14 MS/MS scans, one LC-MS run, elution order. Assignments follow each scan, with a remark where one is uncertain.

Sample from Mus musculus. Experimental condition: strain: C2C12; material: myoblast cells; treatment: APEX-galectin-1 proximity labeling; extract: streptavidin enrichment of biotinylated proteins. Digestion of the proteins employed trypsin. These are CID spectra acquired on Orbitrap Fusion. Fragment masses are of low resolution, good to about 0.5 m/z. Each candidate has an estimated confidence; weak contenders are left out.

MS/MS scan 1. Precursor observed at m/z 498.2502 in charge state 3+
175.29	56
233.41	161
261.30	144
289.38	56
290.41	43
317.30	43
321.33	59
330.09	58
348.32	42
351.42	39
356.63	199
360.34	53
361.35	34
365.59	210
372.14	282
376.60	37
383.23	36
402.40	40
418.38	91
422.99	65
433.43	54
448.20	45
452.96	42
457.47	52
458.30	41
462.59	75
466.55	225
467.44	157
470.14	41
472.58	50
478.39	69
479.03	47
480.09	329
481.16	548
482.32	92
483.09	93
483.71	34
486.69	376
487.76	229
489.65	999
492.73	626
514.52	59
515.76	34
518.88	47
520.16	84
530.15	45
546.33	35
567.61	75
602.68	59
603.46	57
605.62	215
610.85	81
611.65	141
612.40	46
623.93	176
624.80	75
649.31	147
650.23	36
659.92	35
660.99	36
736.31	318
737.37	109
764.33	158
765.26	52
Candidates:
1. K[TMT6plex]VNSADEC[Carbamidomethyl]ANR [0.75]
2. something unlisted [0.25]
Precursor neutral mass: 1491.729 Da
Annotation: 175.29 (y1+) | 360.34 (y3+) | 365.59 (b5++) | 418.38 (y7++) | 457.47 (b2+) | 518.88 (y9++) | 520.16 (y4+) | 649.31 (y5+) | 650.23 (y5+ M+1) | 764.33 (y6+) | 765.26 (y6+ M+1)

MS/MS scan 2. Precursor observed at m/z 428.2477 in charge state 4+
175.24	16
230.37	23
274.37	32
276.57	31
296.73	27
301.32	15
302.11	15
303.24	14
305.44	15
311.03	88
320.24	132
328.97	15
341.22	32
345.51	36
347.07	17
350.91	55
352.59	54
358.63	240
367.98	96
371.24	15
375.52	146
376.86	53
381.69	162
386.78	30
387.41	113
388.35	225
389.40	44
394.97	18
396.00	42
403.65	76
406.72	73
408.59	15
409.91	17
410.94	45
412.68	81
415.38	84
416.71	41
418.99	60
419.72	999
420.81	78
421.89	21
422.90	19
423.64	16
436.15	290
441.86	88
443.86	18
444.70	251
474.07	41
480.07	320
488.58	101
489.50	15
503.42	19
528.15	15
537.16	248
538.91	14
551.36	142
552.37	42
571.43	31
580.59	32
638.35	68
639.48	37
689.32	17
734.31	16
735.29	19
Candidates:
1. [TMT6plex]-KK[TMT6plex]GDANSYNVR [0.65]
2. K[TMT6plex]K[TMT6plex]GDANSYNVR [0.30]
Localization is not certain.
From protein: Ephrin type-A receptor 2 (Epha2, Q03145); Precursor neutral mass: 1708.962 Da
Annotation (top candidate): 274.37 (y2+) | 358.63 (b2++ or b6+++) | 367.98 (y6-H2O++) | 376.86 (y6++) | 388.35 (y3+) | 389.40 (y3+ M+1) | 412.68 (y7++) | 441.86 (b8+++) | 444.70 (b4++) | 480.07 (b5++) | 537.16 (b6++) | 551.36 (y4+) | 552.37 (y4+ M+1) | 580.59 (b7++) | 638.35 (y5+) | 639.48 (y5+ M+1)

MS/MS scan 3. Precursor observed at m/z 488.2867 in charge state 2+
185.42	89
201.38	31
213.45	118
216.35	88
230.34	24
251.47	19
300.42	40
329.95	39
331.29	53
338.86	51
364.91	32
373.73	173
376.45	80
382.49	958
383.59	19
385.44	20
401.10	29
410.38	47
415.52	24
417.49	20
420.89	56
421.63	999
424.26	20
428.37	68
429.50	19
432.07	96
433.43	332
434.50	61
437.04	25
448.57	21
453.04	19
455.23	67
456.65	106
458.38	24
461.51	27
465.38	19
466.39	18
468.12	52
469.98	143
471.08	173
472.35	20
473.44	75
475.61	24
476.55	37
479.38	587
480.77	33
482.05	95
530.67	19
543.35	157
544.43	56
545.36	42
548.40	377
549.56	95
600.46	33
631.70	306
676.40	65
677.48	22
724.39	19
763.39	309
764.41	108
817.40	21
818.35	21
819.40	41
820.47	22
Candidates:
1. LVSQDGK[TMT6plex] [0.99]
PTMs: a TMT 6/10/11-plex tag on K7; Chemical formula: C39[13C]4H75N10[15N]O14; Precursor mass error: -1.1 ppm; From protein: Nucleolin (Ncl, P09405); Precursor neutral mass: 974.559 Da
Annotation: 185.42 (a2+) | 213.45 (b2+) | 300.42 (b3+) | 376.45 (y1+) | 382.49 (y5++) | 410.38 (b4-H2O+) | 428.37 (b4+) | 429.50 (b4+ M+1) | 432.07 (y6++) | 433.43 (y2+) | 434.50 (y2+ M+1) | 479.38 (parent-H2O++) | 543.35 (b5+) | 544.43 (b5+ M+1) | 548.40 (y3+) | 549.56 (y3+ M+1) | 600.46 (b6+) | 676.40 (y4+) | 677.48 (y4+ M+1) | 763.39 (y5+) | 764.41 (y5+ M+1)

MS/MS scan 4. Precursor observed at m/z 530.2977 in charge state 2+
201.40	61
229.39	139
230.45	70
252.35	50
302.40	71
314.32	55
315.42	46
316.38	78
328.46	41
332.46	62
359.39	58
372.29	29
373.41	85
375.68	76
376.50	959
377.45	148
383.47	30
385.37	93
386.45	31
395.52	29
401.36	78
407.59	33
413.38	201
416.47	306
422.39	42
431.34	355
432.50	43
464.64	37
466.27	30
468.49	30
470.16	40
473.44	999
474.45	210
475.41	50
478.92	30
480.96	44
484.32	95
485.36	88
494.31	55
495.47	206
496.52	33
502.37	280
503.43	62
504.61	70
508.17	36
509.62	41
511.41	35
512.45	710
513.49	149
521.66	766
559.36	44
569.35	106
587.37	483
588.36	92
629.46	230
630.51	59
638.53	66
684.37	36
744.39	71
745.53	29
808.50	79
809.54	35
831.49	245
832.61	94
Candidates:
1. VESDVGPK[TMT6plex] [0.95]
PTMs: a TMT 6/10/11-plex tag on K8; Chemical formula: C43[13C]4H79N10[15N]O16; Precursor mass error: -0.2 ppm; From protein: Basement membrane-specific heparan sulfate proteoglycan core protein (Hspg2, E9PZ16); Precursor neutral mass: 1058.581 Da
Annotation: 229.39 (b2+) | 316.38 (b3+) | 359.39 (y1-NH3+) | 376.50 (y1+) | 377.45 (y1+ M+1) | 413.38 (b4-H2O+) | 416.47 (y6++) | 431.34 (b4+) | 432.50 (b4+ M+1) | 473.44 (y2+) | 474.45 (y2+ M+1) | 502.37 (a5+) | 512.45 (y3-H2O+ or b5-H2O+) | 521.66 (parent-H2O++) | 569.35 (b6-H2O+) | 587.37 (b6+) | 588.36 (b6+ M+1) | 629.46 (y4+) | 630.51 (y4+ M+1) | 684.37 (b7+) | 831.49 (y6+) | 832.61 (y6+ M+1)

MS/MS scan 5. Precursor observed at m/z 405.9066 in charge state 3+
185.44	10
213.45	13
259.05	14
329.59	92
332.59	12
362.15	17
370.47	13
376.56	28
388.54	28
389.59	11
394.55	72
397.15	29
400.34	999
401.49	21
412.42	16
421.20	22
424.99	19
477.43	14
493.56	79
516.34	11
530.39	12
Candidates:
1. LVHANFGTK[TMT6plex] [0.90]
PTMs: a TMT 6/10/11-plex tag on K9; Chemical formula: C53[13C]4H91N14[15N]O14; Precursor mass error: +0.4 ppm; From protein: Transferrin receptor protein 1 (Tfrc, Q62351); Precursor neutral mass: 1214.698 Da
Annotation: 329.59 (y7-H2O+++) | 376.56 (y1+) | 400.34 (parent-H2O+++) | 493.56 (y7-H2O++)

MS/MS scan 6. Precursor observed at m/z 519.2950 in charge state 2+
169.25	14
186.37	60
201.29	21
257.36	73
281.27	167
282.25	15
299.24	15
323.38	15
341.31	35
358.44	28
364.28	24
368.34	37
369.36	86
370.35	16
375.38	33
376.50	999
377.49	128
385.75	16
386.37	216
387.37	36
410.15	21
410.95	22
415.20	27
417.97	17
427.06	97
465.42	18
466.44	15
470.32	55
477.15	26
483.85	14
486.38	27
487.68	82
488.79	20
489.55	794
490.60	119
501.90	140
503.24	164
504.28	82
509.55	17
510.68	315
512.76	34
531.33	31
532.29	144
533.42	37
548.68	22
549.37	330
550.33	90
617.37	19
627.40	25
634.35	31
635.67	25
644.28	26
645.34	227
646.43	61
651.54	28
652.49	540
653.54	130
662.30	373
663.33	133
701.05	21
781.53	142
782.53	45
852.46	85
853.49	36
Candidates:
1. ANAEYIK[TMT6plex] [0.99]
PTMs: a TMT 6/10/11-plex tag on K7; Chemical formula: C44[13C]4H77N10[15N]O14; Precursor mass error: -0.1 ppm; Precursor neutral mass: 1036.575 Da
Annotation: 186.37 (b2+) | 257.36 (b3+) | 368.34 (b4-H2O+) | 369.36 (b4-NH3+) | 370.35 (b4-NH3+ M+1) | 376.50 (y1+) | 377.49 (y1+ M+1) | 386.37 (b4+) | 387.37 (b4+ M+1) | 427.06 (y5++) | 489.55 (y2+) | 490.60 (y2+ M+1) | 510.68 (parent-H2O++) | 531.33 (b5-H2O+) | 532.29 (b5-NH3+) | 533.42 (b5-NH3+ M+1) | 549.37 (b5+) | 550.33 (b5+ M+1) | 635.67 (y3-NH3+) | 644.28 (b6-H2O+) | 645.34 (b6-NH3+) | 646.43 (b6-NH3+ M+1) | 652.49 (y3+) | 653.54 (y3+ M+1) | 662.30 (b6+) | 663.33 (b6+ M+1) | 781.53 (y4+) | 782.53 (y4+ M+1) | 852.46 (y5+) | 853.49 (y5+ M+1)

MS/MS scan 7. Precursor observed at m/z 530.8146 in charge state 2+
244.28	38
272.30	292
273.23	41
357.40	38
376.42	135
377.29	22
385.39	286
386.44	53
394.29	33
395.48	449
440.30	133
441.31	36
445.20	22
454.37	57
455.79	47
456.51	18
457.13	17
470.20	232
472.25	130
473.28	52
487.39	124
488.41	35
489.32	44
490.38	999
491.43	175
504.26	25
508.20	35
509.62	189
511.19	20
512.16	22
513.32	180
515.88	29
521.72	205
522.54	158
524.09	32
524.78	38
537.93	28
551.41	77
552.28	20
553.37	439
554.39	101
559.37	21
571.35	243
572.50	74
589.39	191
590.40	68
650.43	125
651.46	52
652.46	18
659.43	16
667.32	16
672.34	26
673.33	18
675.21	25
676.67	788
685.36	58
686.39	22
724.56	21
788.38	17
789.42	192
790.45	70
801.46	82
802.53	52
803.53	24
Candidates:
1. DGVISVNK[TMT6plex] [0.99]
PTMs: a TMT 6/10/11-plex tag on K8; Chemical formula: C43[13C]4H82N11[15N]O15; Precursor mass error: +1.8 ppm; Precursor neutral mass: 1059.615 Da
Annotation: 244.28 (a3+) | 272.30 (b3+) | 376.42 (y1+) | 377.29 (y1+ M+1) | 385.39 (b4+) | 386.44 (b4+ M+1) | 395.48 (y5++) | 454.37 (b5-H2O+) | 472.25 (b5+) | 490.38 (y2+) | 491.43 (y2+ M+1) | 521.72 (parent-H2O++) | 553.37 (b6-H2O+) | 554.39 (b6-H2O+ M+1) | 571.35 (b6+) | 589.39 (y3+) | 590.40 (y3+ M+1) | 676.67 (y4+) | 685.36 (b7+) | 686.39 (b7+ M+1) | 789.42 (y5+) | 790.45 (y5+ M+1)

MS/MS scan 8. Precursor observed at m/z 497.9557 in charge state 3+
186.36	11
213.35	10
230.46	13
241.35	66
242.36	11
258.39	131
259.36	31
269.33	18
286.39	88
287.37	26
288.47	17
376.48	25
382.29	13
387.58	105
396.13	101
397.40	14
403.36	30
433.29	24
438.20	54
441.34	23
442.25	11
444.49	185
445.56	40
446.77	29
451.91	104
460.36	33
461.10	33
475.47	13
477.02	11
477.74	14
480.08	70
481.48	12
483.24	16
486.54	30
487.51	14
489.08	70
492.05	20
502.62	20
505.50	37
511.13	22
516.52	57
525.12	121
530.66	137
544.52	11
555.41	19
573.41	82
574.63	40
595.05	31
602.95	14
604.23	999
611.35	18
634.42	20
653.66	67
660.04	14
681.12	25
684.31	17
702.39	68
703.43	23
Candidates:
1. WVFK[TMT6plex]EEGVLR [0.99]
PTMs: a TMT 6/10/11-plex tag on K4; Chemical formula: C68[13C]4H111N16[15N]O17; Precursor mass error: +0.3 ppm; From protein: Dolichyl-diphosphooligosaccharide--protein glycosyltransferase 48 kDa subunit (Ddost, O54734); Precursor neutral mass: 1490.845 Da
Annotation: 258.39 (a2+) | 286.39 (b2+) | 387.58 (y3+) | 396.13 (b4++) | 433.29 (b3+) | 444.49 (y4+) | 445.56 (y4+ M+1) | 525.12 (b6++) | 530.66 (y7++) | 573.41 (y5+) | 604.23 (y8++) | 653.66 (y9++) | 702.39 (y6+) | 703.43 (y6+ M+1)

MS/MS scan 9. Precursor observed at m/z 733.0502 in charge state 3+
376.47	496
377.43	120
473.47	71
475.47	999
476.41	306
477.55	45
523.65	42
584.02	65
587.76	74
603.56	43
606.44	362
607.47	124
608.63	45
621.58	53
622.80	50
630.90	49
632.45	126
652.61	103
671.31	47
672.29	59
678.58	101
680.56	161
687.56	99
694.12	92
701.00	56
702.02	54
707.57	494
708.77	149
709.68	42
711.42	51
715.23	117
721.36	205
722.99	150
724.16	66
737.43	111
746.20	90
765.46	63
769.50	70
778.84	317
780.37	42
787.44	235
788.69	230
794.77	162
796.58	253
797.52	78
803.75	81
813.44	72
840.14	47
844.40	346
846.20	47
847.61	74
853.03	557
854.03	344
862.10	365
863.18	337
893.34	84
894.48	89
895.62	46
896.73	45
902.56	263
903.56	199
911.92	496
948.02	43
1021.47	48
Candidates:
1. VSVPTHPDDVGDASLTMVK[TMT6plex] [0.50]
2. something unlisted [0.50]
Precursor neutral mass: 2196.129 Da
Annotation: 376.47 (y1+) | 377.43 (y1+ M+1) | 475.47 (y2+) | 476.41 (y2+ M+1) | 606.44 (y3+) | 607.47 (y3+ M+1) | 621.58 (b6+) | 680.56 (b14-H2O++) | 707.57 (y4+) | 746.20 (b15++) | 787.44 (b16-H2O++) | 796.58 (b16++) | 853.03 (b17-H2O++) | 862.10 (b17++) | 902.56 (b18-H2O++) | 911.92 (b18++)

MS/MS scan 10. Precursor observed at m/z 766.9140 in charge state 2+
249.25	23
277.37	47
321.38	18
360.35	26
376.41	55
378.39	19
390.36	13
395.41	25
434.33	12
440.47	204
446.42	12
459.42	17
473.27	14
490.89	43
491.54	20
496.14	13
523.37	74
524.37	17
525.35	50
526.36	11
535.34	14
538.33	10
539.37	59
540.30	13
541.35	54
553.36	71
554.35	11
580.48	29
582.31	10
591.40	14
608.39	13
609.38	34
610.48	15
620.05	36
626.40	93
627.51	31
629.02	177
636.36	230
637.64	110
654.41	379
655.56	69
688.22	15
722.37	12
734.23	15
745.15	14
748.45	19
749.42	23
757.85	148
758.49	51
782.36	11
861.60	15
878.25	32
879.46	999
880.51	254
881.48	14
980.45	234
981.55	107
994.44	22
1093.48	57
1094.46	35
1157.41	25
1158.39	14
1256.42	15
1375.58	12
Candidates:
1. YLYLTPQDYK[TMT6plex] [0.99]
PTMs: a TMT 6/10/11-plex tag on K10; Chemical formula: C71[13C]4H110N13[15N]O20; Precursor mass error: +0.6 ppm; From protein: Acetyl-CoA carboxylase 1 (Acaca, Q5SWU9); Precursor neutral mass: 1531.813 Da
Annotation: 249.25 (a2+) | 277.37 (b2+) | 376.41 (y1+) | 440.47 (y5++ or b3+) | 490.89 (y6++) | 525.35 (a4+) | 539.37 (y2+) | 540.30 (y2+ M+1) | 553.36 (b4+) | 554.35 (b4+ M+1) | 620.05 (y8-H2O++) | 626.40 (a5+) | 629.02 (y8++) | 636.36 (b5-H2O+ or y3-H2O+) | 654.41 (y3+ or b5+) | 757.85 (parent-H2O++) | 879.46 (y5+ or b7+) | 980.45 (y6+) | 981.55 (y6+ M+1) | 994.44 (b8+) | 1093.48 (y7+) | 1094.46 (y7+ M+1) | 1157.41 (b9+) | 1158.39 (b9+ M+1)

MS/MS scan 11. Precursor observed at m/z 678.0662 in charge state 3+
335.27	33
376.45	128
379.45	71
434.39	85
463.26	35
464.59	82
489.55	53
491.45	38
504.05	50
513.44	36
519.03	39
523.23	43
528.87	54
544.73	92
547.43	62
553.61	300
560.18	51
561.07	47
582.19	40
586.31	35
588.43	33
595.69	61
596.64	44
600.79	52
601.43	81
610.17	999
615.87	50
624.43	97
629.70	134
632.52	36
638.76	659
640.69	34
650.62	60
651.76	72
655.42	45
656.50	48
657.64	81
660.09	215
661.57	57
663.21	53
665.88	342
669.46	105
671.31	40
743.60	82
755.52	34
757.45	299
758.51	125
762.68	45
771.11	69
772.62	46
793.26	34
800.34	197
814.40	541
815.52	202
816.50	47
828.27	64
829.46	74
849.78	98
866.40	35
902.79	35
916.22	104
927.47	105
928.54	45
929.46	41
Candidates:
1. VK[TMT6plex]DLYSGLIGPLIVC[Carbamidomethyl]R [0.99]
PTMs: a TMT 6/10/11-plex tag on K2 and carbamidomethylation on C15; Chemical formula: C90[13C]4H159N22[15N]O24S; Precursor mass error: +0.7 ppm; From protein: Ceruloplasmin (Cp, Q61147); Precursor neutral mass: 2031.177 Da
Annotation: 434.39 (y3+) | 464.59 (y8++) | 553.61 (b8++) | 610.17 (b9++) | 638.76 (b10++) | 743.60 (b12++) | 757.45 (y6+) | 758.51 (y6+ M+1) | 800.34 (b13++) | 814.40 (y7+) | 815.52 (y7+ M+1) | 849.78 (b14++) | 927.47 (y8+) | 928.54 (y8+ M+1)

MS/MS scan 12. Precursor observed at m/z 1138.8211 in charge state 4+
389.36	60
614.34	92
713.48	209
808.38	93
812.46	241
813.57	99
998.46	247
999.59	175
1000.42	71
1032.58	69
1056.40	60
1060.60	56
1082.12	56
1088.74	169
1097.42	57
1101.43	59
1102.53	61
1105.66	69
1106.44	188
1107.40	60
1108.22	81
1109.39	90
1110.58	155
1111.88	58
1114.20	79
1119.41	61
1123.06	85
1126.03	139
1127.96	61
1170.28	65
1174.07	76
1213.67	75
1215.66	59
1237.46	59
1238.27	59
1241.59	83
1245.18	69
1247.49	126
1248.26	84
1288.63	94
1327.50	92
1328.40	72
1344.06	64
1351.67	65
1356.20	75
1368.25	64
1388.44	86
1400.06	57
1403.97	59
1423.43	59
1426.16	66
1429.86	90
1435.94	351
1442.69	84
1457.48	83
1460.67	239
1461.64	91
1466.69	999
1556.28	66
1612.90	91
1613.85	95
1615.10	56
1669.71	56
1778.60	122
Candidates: not identified
Precursor neutral mass: 4551.255 Da

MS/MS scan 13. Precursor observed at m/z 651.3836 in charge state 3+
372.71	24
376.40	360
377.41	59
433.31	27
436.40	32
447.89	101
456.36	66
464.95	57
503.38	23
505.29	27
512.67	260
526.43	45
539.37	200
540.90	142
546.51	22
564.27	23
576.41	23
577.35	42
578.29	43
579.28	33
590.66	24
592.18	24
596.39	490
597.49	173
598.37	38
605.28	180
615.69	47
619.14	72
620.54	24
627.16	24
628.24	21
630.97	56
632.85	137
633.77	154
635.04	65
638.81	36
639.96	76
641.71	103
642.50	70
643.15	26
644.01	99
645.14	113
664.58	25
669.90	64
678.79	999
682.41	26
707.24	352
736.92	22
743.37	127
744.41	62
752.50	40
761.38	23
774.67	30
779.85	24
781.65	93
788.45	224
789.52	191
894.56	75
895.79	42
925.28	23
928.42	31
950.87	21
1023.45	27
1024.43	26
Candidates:
1. [TMT6plex]-LLPEVLEGQFGYK[TMT6plex] picked at isotope +1 [0.99]
PTMs: a TMT 6/10/11-plex tag on the N-terminus and a TMT 6/10/11-plex tag on K13; Chemical formula: C87[13C]8H149N17[15N]2O24; From protein: Interleukin-1 receptor type 1 (Il1r1, P13504); Precursor neutral mass: 1951.129 Da (M+1 peak)
Annotation: 376.40 (y1+) | 377.41 (y1+ M+1) | 447.89 (b6++) | 456.36 (b2+) | 464.95 (y6++) | 512.67 (b7++) | 539.37 (y2+) | 540.90 (b8++) | 596.39 (y3+) | 597.49 (y3+ M+1) | 605.28 (b9++) | 645.14 (parent-H2O+++) | 678.79 (b10++) | 682.41 (b4+) | 707.24 (b11++) | 743.37 (y4+) | 744.41 (y4+ M+1) | 781.65 (b5+) | 788.45 (b12++) | 894.56 (b6+) | 928.42 (y6+)

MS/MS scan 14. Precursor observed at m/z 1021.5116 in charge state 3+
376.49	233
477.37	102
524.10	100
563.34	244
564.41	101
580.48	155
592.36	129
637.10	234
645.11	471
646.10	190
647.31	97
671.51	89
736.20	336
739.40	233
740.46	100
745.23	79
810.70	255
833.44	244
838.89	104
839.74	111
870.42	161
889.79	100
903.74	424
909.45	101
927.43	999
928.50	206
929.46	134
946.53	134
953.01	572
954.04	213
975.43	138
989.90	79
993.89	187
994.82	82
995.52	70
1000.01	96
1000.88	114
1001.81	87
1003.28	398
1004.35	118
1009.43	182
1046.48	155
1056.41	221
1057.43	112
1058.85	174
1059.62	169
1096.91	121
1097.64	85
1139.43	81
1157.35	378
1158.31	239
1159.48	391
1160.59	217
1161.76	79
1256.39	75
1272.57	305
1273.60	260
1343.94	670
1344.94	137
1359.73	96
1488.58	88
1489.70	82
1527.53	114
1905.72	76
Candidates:
1. [TMT6plex]-YGLPDSLAILSEMGEVTEGMM[Oxidation]DTK[TMT6plex] picked at isotope +1 [0.95]
PTMs: a TMT 6/10/11-plex tag on the N-terminus, oxidation on M21 and a TMT 6/10/11-plex tag on K24; Chemical formula: C126[13C]8H219N27[15N]2O45S3; From protein: PAT complex subunit CCDC47 (Ccdc47, Q9D024); Precursor neutral mass: 3061.513 Da (M+1 peak)
Annotation: 477.37 (y2+) | 563.34 (b3+) | 564.41 (b3+ M+1) | 580.48 (b9++) | 592.36 (y3+) | 736.20 (b12-H2O++) | 739.40 (y4+) | 740.46 (y4+ M+1) | 745.23 (b12++) | 810.70 (b13++) | 838.89 (b14++) | 870.42 (y5+) | 903.74 (b15++) | 909.45 (y6-H2O+) | 927.43 (y6+) | 928.50 (y6+ M+1) | 953.01 (b16++) | 975.43 (b7+) | 1003.28 (b17++) | 1046.48 (b8+) | 1056.41 (y7+) | 1057.43 (y7+ M+1) | 1096.91 (b19++) | 1139.43 (y8-H2O+) | 1157.35 (y8+) | 1158.31 (y8+ M+1) | 1159.48 (b9+) | 1160.59 (b9+ M+1) | 1256.39 (y9+) | 1272.57 (b10+) | 1273.60 (b10+ M+1) | 1343.94 (b23++) | 1359.73 (b11+) | 1488.58 (b12+) | 1489.70 (b12+ M+1)